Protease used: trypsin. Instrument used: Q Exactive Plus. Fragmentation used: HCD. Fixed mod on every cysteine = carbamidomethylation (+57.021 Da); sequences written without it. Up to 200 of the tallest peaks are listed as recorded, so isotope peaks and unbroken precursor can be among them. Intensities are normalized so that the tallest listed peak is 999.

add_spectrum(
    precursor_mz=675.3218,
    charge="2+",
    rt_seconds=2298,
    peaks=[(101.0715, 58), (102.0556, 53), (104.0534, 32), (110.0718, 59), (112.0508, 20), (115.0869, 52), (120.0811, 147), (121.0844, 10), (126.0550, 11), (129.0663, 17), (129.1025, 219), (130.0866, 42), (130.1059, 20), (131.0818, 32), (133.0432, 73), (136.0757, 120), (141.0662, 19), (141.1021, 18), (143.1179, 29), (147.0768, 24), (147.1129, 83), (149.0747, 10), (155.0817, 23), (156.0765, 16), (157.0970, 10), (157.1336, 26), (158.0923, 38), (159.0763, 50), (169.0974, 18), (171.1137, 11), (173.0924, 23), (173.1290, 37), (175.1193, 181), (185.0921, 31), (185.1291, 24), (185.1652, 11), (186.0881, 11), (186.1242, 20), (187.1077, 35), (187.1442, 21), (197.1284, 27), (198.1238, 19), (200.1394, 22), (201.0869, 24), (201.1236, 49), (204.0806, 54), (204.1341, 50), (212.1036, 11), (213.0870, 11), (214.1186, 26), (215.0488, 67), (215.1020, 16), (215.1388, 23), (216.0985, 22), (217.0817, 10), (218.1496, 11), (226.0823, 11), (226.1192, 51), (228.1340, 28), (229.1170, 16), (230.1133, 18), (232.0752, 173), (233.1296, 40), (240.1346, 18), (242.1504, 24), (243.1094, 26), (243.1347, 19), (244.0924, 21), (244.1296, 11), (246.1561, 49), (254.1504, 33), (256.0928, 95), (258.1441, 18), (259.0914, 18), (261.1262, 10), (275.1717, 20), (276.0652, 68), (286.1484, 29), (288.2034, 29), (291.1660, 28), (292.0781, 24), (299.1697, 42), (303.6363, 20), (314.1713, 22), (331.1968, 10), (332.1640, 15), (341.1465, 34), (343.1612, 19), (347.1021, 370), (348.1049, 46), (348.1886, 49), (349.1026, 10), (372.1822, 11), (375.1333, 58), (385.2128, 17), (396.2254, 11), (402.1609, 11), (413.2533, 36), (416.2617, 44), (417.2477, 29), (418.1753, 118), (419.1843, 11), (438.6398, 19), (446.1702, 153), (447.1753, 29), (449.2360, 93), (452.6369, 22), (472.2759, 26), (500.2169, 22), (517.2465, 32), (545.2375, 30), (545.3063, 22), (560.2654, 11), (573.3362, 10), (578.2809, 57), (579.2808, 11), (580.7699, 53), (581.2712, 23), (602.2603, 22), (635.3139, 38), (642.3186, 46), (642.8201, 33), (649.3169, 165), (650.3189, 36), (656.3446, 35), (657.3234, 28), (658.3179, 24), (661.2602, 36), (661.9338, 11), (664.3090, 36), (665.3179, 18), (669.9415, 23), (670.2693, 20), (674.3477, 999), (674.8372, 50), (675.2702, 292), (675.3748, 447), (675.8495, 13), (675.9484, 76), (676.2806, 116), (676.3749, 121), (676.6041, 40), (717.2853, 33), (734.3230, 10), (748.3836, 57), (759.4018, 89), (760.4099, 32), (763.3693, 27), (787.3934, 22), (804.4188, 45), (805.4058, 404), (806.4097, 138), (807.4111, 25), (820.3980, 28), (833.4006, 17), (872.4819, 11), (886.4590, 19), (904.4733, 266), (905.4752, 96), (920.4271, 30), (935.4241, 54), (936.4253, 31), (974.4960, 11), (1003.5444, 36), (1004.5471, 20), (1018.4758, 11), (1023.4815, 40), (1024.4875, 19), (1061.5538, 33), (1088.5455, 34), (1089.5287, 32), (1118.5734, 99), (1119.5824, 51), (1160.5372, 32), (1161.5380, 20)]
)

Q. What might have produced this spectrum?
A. ACDVVGVAETGSGK, confident

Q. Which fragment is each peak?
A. 147.11 y1+, 204.13 y2+, 291.17 y3+, 348.19 y4+, 449.24 y5+, 578.28 y6+, 649.32 y7+, 748.38 y8+, 805.41 y9+, 904.47 y10+, 1003.54 y11+, 1118.57 y12+, 232.08 b2+, 347.10 b3+, 446.17 b4+, 545.24 b5+, 602.26 b6+, 129.10 y1-H2O+, 130.09 y1-NH3+, 186.12 y2-H2O+, 187.11 y2-NH3+, 560.27 y6-H2O+, 787.39 y9-H2O+, 886.46 y10-H2O+, 204.08 a2+, 418.18 a4+, 517.25 a5+, 228.13 internal GVA, 314.17 internal DVV, 375.13 internal CDV, 102.06 Imm-E, 133.04 Imm-C(cam), 130.11 y1-H2O+ M+1, 348.10 b3+ M+1, 447.18 b4+ M+1, 579.28 y6+ M+1, 650.32 y7+ M+1, 806.41 y9+ M+1, 807.41 y9+ M+2, 905.48 y10+ M+1, 1004.55 y11+ M+1, 1119.58 y12+ M+1

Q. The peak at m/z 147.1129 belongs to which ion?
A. m/z 147.1129 = y1+; the last residue (K), charge 1+.